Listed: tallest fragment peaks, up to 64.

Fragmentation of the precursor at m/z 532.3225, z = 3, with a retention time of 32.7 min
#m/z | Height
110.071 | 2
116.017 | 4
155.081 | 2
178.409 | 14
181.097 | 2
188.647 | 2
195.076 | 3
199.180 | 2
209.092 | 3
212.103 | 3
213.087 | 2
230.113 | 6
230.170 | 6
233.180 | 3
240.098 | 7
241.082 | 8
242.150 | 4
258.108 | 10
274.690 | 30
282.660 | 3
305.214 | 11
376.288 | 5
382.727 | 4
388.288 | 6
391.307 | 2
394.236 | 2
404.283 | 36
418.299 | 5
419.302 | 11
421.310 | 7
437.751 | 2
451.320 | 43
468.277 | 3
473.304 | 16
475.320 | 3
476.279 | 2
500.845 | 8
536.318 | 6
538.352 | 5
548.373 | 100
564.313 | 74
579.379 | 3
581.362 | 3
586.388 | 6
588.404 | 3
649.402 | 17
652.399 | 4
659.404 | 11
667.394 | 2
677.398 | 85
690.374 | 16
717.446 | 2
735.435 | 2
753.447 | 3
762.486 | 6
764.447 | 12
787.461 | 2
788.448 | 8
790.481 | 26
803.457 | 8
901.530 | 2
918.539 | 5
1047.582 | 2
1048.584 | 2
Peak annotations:
230.113 internal-QE-CO
240.098 internal-QE-H2O
242.150 internal-IQ
258.108 internal-QE
274.690 y2^2
305.214 tag ion
376.288 a1
394.236 y4-H2O^2
404.283 b1
451.320 y1
536.318 a2
548.373 y2
564.313 b2
649.402 a3
659.404 y3-H2O
677.398 b3
762.486 a4
787.461 y4-H2O
788.448 y4-NH3
790.481 b4
918.539 b5
1047.582 b6
1048.584 b6 13C
Best hit: [TMTpro]-VC[Carbamidomethyl]LIQEPK[TMTpro]
Match probability: 99%
Formula: C59[13C]14H125N13[15N]4O19S
Monoisotopic mass: 1593.9409 Da
Matched intensity: 71%
Protein match: SURP and G-patch domain-containing protein 2 (SUGP2, Q8IX01)
Taxon: Homo sapiens
Order not shown by the fragments: none

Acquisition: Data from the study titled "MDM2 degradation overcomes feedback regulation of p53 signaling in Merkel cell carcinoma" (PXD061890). The specimen is from Homo sapiens. Cleaved with trypsin. MS instrument: Orbitrap Fusion Lumos | fragmentation: HCD.